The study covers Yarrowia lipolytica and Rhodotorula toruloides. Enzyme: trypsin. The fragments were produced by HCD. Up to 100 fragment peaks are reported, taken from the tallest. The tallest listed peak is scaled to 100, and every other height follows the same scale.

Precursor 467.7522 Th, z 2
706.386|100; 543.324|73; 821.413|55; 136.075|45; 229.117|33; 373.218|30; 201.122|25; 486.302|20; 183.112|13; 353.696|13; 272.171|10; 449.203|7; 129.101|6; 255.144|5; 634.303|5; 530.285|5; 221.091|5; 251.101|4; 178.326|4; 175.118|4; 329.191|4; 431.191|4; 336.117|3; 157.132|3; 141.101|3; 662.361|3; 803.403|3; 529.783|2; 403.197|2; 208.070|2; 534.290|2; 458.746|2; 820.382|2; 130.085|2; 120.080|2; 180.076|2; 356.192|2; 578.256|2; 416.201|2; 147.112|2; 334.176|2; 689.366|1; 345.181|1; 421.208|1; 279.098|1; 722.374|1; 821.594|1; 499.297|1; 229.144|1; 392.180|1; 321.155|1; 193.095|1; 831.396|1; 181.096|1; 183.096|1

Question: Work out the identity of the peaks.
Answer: 175.118 y1 +R; 272.171 y2 +P; 373.218 y3 +T; 486.302 y4 +I; 543.324 y5 +G; 706.386 y6 +Y; 353.696 y6^2; 821.413 y7 +D; 229.117 b2 +LD; 392.180 b3 +Y; 449.203 b4 +G; 255.144 y2-17; 356.192 y3-17; 689.366 y6-17; 345.181 y6-17^2; 803.403 y7-18; 431.191 b4-18; 201.122 a2; 421.208 a4; 458.746 parent-18^2; 193.095 int YG-28; 221.091 int YG; 251.101 int DY-28; 279.098 int DY; 334.176 int YGI; 336.117 int DYG; 136.075 Imm-Y

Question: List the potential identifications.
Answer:
1) LDYGITPR: 99%

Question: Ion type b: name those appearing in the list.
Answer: b2, b3 and b4.

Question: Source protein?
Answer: Pyrimidine-specific carbamoyl phosphate synthase-aspartate carbamoyl transferase (Rt10032_c01g0469, A0A511K7X6, Rhodotorula toruloides), residues 994 to 1001 (shared; other genes: 3).